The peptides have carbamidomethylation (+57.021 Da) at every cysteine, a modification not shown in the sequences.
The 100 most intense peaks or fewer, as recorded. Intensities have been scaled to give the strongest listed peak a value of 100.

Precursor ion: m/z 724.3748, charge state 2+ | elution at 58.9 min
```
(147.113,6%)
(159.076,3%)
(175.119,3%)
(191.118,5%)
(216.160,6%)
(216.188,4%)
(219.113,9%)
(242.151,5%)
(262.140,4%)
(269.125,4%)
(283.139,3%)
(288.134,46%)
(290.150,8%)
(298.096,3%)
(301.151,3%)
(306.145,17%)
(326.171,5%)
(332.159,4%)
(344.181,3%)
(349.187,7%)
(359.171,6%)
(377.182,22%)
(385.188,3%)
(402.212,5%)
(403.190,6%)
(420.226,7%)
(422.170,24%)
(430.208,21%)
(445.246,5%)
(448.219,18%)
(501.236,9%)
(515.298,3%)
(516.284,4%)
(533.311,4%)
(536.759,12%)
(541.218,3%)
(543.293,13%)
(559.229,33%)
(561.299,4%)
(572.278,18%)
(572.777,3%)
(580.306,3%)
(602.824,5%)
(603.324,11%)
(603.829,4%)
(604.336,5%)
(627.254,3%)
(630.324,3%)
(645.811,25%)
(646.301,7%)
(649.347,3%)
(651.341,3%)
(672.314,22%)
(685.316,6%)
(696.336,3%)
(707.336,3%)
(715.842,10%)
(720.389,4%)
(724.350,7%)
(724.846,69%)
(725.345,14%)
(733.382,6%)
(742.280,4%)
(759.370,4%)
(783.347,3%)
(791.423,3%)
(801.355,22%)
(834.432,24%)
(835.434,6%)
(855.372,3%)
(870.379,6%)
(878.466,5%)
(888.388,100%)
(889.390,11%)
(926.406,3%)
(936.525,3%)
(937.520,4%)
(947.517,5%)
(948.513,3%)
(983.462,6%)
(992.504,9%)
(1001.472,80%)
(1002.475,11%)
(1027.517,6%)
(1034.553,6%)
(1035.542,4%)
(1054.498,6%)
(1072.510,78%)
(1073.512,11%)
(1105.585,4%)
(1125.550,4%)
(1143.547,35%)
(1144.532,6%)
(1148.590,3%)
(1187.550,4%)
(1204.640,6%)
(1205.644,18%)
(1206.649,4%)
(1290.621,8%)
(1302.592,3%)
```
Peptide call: ADLNSITESSAALR (prob. 90%)
Calculated mass: 1446.7314 Da | Share of listed intensity explained: 7% | Backbone bonds with an ion: 7 of 13 | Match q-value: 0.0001 | Protein match: Utrophin (UTRN, A0AAA9TJR2) | Position in protein: 1604-1617 | Precursor neutral mass: 1446.735 Da | Residues the ladder does not order: A1-L3, S9-L13
Ion assignments: [(159.076, "a2+"), (175.119, "y1+"), (501.236, "b5+"), (604.336, "y6+"), (733.382, "y7+"), (834.432, "y8+"), (835.434, "y8+ M+1"), (947.517, "y9+"), (948.513, "y9+ M+1"), (1034.553, "y10+"), (1148.590, "y11+")]
Probable co-eluting peptide: GTFAALSELHCDK, charge 2, m/z 724.85; its peaks: y1+ 147.113, y2+ 262.140, b3+ 306.145, b4+ 377.182, y3+ 422.170, b5+ 448.219, y4+ 559.229, b6+ 561.299, y5+ 672.314, y6+ 801.355, y7+ 888.388, y8+ 1001.472, b10+ 1027.517, y9+ 1072.510, y10+ 1143.547, b11+ 1187.550, y11+ 1290.621

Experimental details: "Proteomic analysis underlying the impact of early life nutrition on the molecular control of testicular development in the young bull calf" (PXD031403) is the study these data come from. The sample is from Bos taurus. Enzymatic digestion was performed using trypsin. Acquisition: HCD on Q Exactive.